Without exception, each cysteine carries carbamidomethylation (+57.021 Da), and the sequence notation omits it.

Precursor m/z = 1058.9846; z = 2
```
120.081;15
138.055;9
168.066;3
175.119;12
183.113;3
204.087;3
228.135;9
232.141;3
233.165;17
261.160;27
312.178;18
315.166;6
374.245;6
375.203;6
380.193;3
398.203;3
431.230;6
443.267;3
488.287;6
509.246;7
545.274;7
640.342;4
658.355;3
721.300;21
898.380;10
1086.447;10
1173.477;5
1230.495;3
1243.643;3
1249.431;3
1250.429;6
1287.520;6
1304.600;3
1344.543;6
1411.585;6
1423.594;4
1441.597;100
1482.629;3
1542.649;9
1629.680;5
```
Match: LFLNSTPGGGSGMGGSGMGGYGR
Confidence in the match: high
Error: +3.8 ppm | From protein: Heterogeneous nuclear ribonucleoprotein H3 (HNRNPH3, P31942) | Organism: Homo sapiens | Measured neutral mass: 2115.955 Da | Residues the ladder does not order: L1-F2, G12-M13, G14-M18, G19-Y21
Matched peaks:
F immonium 120.081
y1+ 175.119
internal LN 228.135
y2+ 232.141
a2+ 233.165
b2+ 261.160
internal LNS 315.166
b3+ 374.245
internal FLN 375.203
b4+ 488.287
y5+ 509.246
b6-H2O+ 658.355
y17++ 721.300
y10+ 898.380
y12+ 1086.447
y13+ 1173.477
y14+ 1230.495
y15+ 1287.520
y16+ 1344.543
y17-H2O+ 1423.594
y17+ 1441.597
y18+ 1542.649
y19+ 1629.680

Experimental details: Sample source (organism): Homo sapiens. Sample details: material: kidney tissue; method: LC-MS/MS, Q Exactive HF. Fragment ions were generated by HCD.